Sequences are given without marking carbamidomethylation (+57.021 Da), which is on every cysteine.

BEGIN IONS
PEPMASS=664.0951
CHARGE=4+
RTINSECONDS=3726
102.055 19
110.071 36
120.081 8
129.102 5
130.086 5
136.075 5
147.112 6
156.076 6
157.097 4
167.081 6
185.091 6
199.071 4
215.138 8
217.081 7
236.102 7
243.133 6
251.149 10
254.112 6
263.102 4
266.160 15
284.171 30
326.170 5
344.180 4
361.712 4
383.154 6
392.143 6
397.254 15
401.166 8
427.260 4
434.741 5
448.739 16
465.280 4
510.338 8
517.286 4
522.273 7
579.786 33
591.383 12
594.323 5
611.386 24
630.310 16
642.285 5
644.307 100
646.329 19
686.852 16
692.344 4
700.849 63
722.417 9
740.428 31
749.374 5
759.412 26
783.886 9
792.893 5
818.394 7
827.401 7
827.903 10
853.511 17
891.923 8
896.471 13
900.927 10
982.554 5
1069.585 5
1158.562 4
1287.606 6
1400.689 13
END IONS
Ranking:
* NRFVELHFDELPSSELETILHK | near certain
Modified residues: none; Chemical formula: C120H185N31O37; Precursor mass error: -1.3 ppm; Bond coverage: 18 of 21; Protein match: Midasin (MDN1, Q9NU22); Position in protein: 1213-1234; Precursor neutral mass: 2652.351 Da
Peaks accounted for:
ion	m/z
imm(E)	102.055
imm(H)	110.071
imm(F)	120.081
y1-H2O	129.102
y1-NH3	130.086
y1	147.112
PS-CO internal	157.097
PS-H2O internal	167.081
PS internal	185.091
SE-H2O internal	199.071
TI internal	215.138
SE internal	217.081
EL internal	243.133
LH internal	251.149
FD internal	263.102
y2-H2O	266.160
y2	284.171
LET-H2O internal	326.170
LET internal	344.180
y6-H2O++	361.712
FDE internal	392.143
y3	397.254
PSSE internal	401.166
y7++	427.260
b7++	448.739
TILH internal	465.280
y4	510.338
b4	517.286
b8++	522.273
b9++	579.786
y5	611.386
b10++	644.307
b5	646.329
b11++	700.849
y6-H2O	722.417
y6	740.428
b12++	749.374
b6	759.412
b13-H2O++	783.886
b13++	792.893
b14-H2O++	827.401
b14-H2O++ 13C	827.903
y7	853.511
b15-H2O++	891.923
b7	896.471
b15++	900.927
y8	982.554
y9	1069.585
b9	1158.562
b10	1287.606
b11	1400.689

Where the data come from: The sample was taken from Homo sapiens. Sample conditions: strain: HEK293; material: cells; extract: total proteome; method: SILAC labelling; fraction: 08. Proteolysis was carried out with trypsin. Fragmentation type: HCD.